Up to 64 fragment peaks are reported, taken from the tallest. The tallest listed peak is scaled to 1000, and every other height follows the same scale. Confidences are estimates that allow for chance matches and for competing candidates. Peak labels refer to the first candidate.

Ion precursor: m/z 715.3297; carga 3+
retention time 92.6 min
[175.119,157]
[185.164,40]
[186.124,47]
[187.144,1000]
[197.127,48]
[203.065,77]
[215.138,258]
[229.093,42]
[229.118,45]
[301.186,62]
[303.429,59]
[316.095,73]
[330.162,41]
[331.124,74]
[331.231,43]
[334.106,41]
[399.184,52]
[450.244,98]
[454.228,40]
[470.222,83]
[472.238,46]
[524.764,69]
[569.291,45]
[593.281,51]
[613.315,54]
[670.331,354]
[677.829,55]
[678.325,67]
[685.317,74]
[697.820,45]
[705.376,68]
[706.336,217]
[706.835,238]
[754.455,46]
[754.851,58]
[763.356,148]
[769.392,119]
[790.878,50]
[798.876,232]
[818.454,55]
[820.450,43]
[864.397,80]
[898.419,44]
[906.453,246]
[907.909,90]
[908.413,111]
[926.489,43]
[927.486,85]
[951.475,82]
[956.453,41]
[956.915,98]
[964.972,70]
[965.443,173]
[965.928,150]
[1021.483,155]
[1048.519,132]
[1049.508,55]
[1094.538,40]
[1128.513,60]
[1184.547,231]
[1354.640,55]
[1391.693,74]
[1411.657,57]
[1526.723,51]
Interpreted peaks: 175.119 = y1 | 450.244 = y4 | 613.315 = y5 | 670.331 = y6 | 769.392 = y7 | 906.453 = y8 | 1021.483 = y9 | 1184.547 = y10 | 1354.640 = y12 | 677.829 = y12++ | 1411.657 = y13 | 706.336 = y13++ | 763.356 = y14++ | 798.876 = y15++ | 864.397 = y16++ | 907.909 = y17++ | 965.443 = y18++ | 215.138 = b2 | 330.162 = b3 | 697.820 = y13-NH3++ | 754.851 = y14-NH3++ | 956.915 = y18-NH3++ | 197.127 = b2-H2O | 399.184 = b4-H2O | 187.144 = a2 | 203.065 = internal DS | 229.093 = internal NGG | 229.118 = internal LD | 316.095 = internal DSM-H2O | 334.106 = internal DSM | 678.325 = y12++ isotope | 706.835 = y13++ isotope | 908.413 = y17++ isotope
Top hit: TLDSMANGGIYDHVGYGFAR [0.90]
Mods: none
Bond coverage: 15 of 19
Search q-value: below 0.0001
Source protein: Spermatogenesis-associated protein 20-like TRX domain-containing protein (BATR1942_18470, A0ABM5M3A2)
Neutral mass: 2142.967 Da
Residues the ladder does not order: T1-L2, G9-I10, G17-A19

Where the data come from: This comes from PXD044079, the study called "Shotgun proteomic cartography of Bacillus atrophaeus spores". Taxonomy: Bacillus atrophaeus ATCC 9372. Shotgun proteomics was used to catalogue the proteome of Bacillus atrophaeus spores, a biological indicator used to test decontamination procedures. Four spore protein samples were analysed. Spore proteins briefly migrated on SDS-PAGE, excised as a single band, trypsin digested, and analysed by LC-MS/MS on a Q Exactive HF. Sample conditions: strain: ATCC 9372; material: spores; extract: SDS-PAGE single band, trypsin digest. The protease used was trypsin. Run on Q Exactive HF.